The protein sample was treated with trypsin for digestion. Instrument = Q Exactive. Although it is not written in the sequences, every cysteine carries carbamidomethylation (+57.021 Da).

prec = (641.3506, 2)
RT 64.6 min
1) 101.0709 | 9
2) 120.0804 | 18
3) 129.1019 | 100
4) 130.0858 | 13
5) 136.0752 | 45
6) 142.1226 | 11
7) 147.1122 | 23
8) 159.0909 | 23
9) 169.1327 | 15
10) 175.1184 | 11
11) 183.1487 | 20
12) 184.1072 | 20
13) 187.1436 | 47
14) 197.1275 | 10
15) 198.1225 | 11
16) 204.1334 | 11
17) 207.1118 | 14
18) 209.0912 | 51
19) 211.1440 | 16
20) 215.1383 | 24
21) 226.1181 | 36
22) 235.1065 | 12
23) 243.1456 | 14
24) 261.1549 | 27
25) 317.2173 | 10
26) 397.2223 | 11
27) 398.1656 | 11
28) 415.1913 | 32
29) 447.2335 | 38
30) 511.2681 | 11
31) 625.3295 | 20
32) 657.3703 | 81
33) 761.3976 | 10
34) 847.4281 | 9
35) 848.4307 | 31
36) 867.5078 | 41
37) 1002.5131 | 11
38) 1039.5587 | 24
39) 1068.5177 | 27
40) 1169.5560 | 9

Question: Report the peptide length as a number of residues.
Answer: The peptide is 11 residues long.

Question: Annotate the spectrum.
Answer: y1+ +K = 147.1122; y2+ +N = 261.1549; y3+ +W = 447.2335; y5+ +PI = 657.3703; y7+ +PI = 867.5078; y9+ +GD = 1039.5587; b2+ +NK = 243.1456; b4+ +GD = 415.1913; b6+ +PI = 625.3295; y1-H2O+ = 129.1019; y1-NH3+ = 130.0858; b2-NH3+ = 226.1181; b4-NH3+ = 398.1656; internal-PI-CO = 183.1487; internal-PI = 211.1440; internal-PIW = 397.2223; internal-PIWN = 511.2681; imm(W) = 159.0909

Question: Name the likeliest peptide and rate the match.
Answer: NKGDPIPIWNK
Reliability: confident, 99%

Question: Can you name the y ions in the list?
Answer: y1, y2, y3, y5, y7 and y9.